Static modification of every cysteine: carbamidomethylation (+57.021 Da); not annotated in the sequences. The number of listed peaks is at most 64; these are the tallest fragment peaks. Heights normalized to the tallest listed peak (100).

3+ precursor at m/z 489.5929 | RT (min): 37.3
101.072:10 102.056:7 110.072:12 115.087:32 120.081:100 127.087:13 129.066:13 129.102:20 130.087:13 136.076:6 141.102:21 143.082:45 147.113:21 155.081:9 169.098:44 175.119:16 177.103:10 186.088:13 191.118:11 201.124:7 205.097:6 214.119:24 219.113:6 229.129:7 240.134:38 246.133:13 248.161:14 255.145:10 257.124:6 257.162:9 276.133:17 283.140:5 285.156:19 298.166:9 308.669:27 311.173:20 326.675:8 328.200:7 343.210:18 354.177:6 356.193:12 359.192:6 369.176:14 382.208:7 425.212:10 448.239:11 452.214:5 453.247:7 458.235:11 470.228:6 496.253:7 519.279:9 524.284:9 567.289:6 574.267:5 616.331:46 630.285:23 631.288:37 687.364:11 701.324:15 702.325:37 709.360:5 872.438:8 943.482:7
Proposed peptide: AAAAAPAAGGAAPAAETK (very high)
Monoisotopic mass: 1465.7525 Da
Mass error: +3.0 ppm
Backbone bonds with an ion: 13 of 17
Protein match: Large ribosomal subunit protein P1 (rplp-1, P91913)
Residues: 75-92
Organism: Caenorhabditis elegans
Specificity: one end was not made by the enzyme
Residues whose order the peaks leave open: A8-G10, A15-E16
Fragment assignments: 102.06 = Imm-E | 115.09 = a2 | 129.10 = y1-H2O | 130.09 = y1-NH3 | 143.08 = b2 | 147.11 = y1 | 186.09 = int AGG | 214.12 = b3 | 240.13 = int AAP | 248.16 = y2 | 257.12 = int AAGG | 257.16 = a4 | 285.16 = b4 | 308.67 = y6(2+) | 311.17 = int AAAP | 328.20 = a5 | 354.18 = int PAAGG | 356.19 = b5 | 359.19 = y3-H2O | 369.18 = int PAAE | 425.21 = int PAAGGA | 448.24 = y4 | 453.25 = b6 | 470.23 = int PAAET | 519.28 = y5 | 524.28 = b7 | 616.33 = y6 | 687.36 = y7 | 709.36 = b10 | 943.48 = y11

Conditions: Organisms in this study: Caenorhabditis elegans and Homo sapiens. The protease used was trypsin. Instrument: Q Exactive HF (fragmentation by HCD).